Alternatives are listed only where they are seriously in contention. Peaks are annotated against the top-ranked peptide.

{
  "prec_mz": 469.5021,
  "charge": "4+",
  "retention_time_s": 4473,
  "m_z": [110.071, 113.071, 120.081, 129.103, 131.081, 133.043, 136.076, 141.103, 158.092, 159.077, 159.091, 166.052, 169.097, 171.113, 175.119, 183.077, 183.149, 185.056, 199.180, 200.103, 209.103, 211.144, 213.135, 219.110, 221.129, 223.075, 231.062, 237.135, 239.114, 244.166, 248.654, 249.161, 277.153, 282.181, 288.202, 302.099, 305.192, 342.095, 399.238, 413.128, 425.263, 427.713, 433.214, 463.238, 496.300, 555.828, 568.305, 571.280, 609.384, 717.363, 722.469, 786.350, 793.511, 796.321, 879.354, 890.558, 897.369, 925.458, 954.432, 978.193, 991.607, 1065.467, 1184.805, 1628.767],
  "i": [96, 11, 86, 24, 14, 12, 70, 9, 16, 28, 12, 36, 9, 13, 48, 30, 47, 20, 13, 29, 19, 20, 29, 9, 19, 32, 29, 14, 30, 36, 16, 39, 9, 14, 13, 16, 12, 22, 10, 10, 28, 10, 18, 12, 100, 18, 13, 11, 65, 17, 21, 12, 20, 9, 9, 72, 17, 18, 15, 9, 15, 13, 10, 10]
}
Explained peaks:
110.071 imm H
120.081 imm F
141.103 internal PA-CO
158.092 y1-NH3
169.097 internal PA
175.119 y1
183.077 b2-NH3
200.103 b2
209.103 internal AH
213.135 y3++
231.062 internal DD
237.135 internal VH
239.114 internal HT
248.654 y4++
282.181 internal PAL
288.202 y2
302.099 internal DDA
305.192 y5++
413.128 b4-NH3
425.263 y3
496.300 y4
555.828 y10-H2O++
609.384 y5
717.363 b14-NH3++
722.469 y6
793.511 y7
890.558 y8
991.607 y9
1065.467 b10-NH3
Peptide: AQDDAFVHTPALLAHLR
Confidence: 99%
Next best: none in contention
Mods: none; Formula: C84H131N25O24; Theoretical neutral mass: 1873.9799 Da; Share of listed intensity explained: 57%; Backbone bonds with an ion: 10 of 16; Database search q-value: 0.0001; Protein match: UDP-GlcNAc:betaGal beta-1,3-N-acetylglucosaminyltransferase 8 (B3GNT8, Q7Z7M8); Position in protein: 245-261; Taxon: Homo sapiens; Measured neutral mass: 1873.979 Da; Order not shown by the fragments: A1-Q2, D3-H8

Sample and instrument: Taxonomy: Homo sapiens. Protein cleavage by trypsin. The spectra were recorded with HCD fragmentation.